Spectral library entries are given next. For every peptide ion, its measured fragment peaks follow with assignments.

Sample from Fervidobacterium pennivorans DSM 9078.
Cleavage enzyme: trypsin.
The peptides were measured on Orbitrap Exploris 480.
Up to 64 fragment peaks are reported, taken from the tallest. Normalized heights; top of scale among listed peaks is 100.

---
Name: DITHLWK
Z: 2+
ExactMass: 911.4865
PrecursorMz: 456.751
mz_array: [120.081, 129.102, 130.065, 130.086, 136.075, 141.102, 143.118, 147.113, 156.102, 158.093, 159.092, 165.103, 171.113, 175.086, 175.119, 183.113, 185.165, 187.108, 195.087, 199.180, 201.123, 207.112, 213.160, 217.082, 223.156, 226.553, 229.117, 239.114, 244.164, 246.155, 251.150, 272.172, 288.171, 292.172, 300.172, 310.176, 316.165, 333.191, 334.189, 342.695, 345.225, 352.198, 399.237, 437.227, 439.231, 446.277, 449.212, 467.223, 488.323, 496.254, 510.287, 523.228, 538.276, 552.312, 571.394, 580.307, 583.330, 628.413, 629.418, 684.381, 686.401, 702.386, 794.380, 800.363]
intensity_array: [37, 37, 4, 19, 15, 5, 5, 23, 6, 4, 5, 3, 3, 2, 9, 4, 5, 3, 3, 3, 100, 13, 3, 3, 4, 19, 10, 19, 13, 5, 8, 3, 3, 6, 3, 2, 3, 14, 5, 8, 11, 28, 3, 3, 3, 13, 4, 8, 3, 3, 2, 4, 6, 4, 2, 6, 8, 4, 4, 32, 2, 3, 3, 4]
label: [null, "y1-H2O", null, "y1-NH3", null, null, null, "y1", null, null, "immonium W", null, null, null, null, null, null, null, null, null, "a2", null, null, null, "int HL-CO", null, "b2", "int TH", null, null, "int HL", null, null, "y4^2+", "int LW", null, "y2-NH3", "y2", "int ITH-H2O", "y5^2+", null, "int ITH", "y6^2+", "int HLW", "a4", "y3", "b4-H2O", "b4", null, null, null, null, "int THLW", "a5", null, "b5", "y4", null, null, "y5", null, null, null, null]
Estimated confidence: 0.99

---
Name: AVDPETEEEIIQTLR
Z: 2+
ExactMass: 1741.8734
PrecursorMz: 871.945
mz_array: [120.081, 129.102, 136.076, 143.118, 147.113, 169.133, 171.113, 175.119, 185.092, 199.107, 200.139, 213.087, 215.103, 226.547, 227.103, 228.134, 229.115, 231.097, 286.139, 288.204, 310.141, 328.149, 340.149, 342.130, 357.177, 389.250, 425.168, 429.198, 457.192, 517.309, 586.231, 630.394, 662.292, 715.266, 720.371, 729.378, 730.370, 743.479, 809.364, 828.358, 830.312, 854.455, 922.447, 931.460, 1000.430, 1001.564, 1003.508, 1071.589, 1074.531, 1112.599, 1128.119, 1130.605, 1187.620, 1192.657, 1213.637, 1230.578, 1231.651, 1342.667, 1360.688, 1432.761, 1433.763, 1457.748, 1572.777, 1573.749]
intensity_array: [14, 20, 13, 59, 13, 8, 38, 27, 17, 30, 11, 20, 8, 28, 48, 31, 8, 8, 21, 9, 7, 18, 9, 22, 9, 21, 7, 7, 11, 37, 8, 44, 10, 12, 23, 49, 11, 34, 15, 9, 7, 8, 11, 8, 7, 63, 19, 10, 26, 8, 8, 57, 15, 12, 7, 7, 100, 8, 29, 8, 10, 56, 18, 10]
label: [null, null, null, "a2", null, null, "b2", "y1", "int DP-CO", "int PE-CO", null, "int DP", "int VD", null, "int PE", null, null, "int ET", "b3", "y2", "int PET-H2O", "int PET", null, "int DPE", null, "y3", null, null, "int PETE", "y4", "int PETEE", "y5", null, null, "y12-H2O^2+", "y12^2+", null, "y6", null, null, null, null, null, null, null, "y8", null, null, null, "y9-H2O", null, "y9", null, null, "y10-H2O", null, "y10", null, "y11", null, null, "y12", "y13", null]
Estimated confidence: 0.99